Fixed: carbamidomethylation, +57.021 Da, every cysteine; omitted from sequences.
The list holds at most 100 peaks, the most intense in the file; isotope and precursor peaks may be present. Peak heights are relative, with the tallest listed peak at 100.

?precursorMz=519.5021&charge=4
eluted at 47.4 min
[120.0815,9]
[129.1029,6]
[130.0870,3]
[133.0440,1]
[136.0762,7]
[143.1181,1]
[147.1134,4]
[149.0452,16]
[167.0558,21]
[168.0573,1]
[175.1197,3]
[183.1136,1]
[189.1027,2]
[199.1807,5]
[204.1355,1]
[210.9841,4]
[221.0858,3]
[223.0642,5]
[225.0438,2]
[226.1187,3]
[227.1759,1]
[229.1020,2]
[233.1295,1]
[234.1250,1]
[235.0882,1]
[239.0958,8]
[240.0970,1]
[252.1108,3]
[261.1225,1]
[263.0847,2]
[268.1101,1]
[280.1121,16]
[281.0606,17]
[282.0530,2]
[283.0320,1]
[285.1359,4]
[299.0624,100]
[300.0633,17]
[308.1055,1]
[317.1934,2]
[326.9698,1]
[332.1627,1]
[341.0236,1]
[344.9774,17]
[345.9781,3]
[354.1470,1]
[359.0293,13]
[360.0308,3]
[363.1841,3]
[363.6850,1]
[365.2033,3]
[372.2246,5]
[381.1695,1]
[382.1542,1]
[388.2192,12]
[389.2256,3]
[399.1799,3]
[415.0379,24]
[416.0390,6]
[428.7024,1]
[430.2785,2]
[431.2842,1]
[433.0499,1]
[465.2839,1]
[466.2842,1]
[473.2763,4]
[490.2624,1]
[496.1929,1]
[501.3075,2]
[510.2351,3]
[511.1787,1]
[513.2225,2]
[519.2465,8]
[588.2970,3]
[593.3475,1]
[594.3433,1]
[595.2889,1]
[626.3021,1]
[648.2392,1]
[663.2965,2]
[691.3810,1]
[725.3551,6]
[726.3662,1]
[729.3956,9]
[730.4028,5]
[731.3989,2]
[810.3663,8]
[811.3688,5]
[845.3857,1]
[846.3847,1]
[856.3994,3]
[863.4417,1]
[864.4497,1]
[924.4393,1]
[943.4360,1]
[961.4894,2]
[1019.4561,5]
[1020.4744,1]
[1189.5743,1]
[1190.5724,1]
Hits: {"INFHNPYAVYMHDTPQK": "90%"}
Modified residues: none | Molecular formula: C95H135N25O26S | Calculated mass: 2073.9731 Da | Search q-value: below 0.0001 | Protein match: Peptidoglycan-binding protein, hypothetical (BruAb1_0779, Q57DY7) | Residues whose order the peaks leave open: I1-N2, F3-N5, P6-Y7, A8-V9, P15-Q16
Assigned peaks:
| m/z | ion |
|---|---|
| 120.0815 | imm(F) |
| 136.0762 | imm(Y) |
| 129.1029 | y1-H2O |
| 725.3551 | y6 |
| 372.2246 | y3 |
| 1019.4561 | y8 |
| 473.2763 | y4 |
| 147.1134 | y1 |
| 856.3994 | y7 |
| 363.1841 | y6^2 |
| 130.0870 | y1-NH3 |
| 510.2351 | y8^2 |
| 588.2970 | y5 |
| 626.3021 | b5 |
| 924.4393 | y15^2 |
| 428.7024 | y7^2 |
| 1189.5743 | y10 |
| 363.6850 | y6^2+i |
| 1190.5724 | y10+i |
| 595.2889 | y10^2 |

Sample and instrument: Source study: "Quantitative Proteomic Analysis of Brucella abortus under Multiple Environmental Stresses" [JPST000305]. Sample species: Brucella abortus. The sample: strain: 104-M; material: cells. The peptides result from digestion with trypsin. The instrument used was Q Exactive.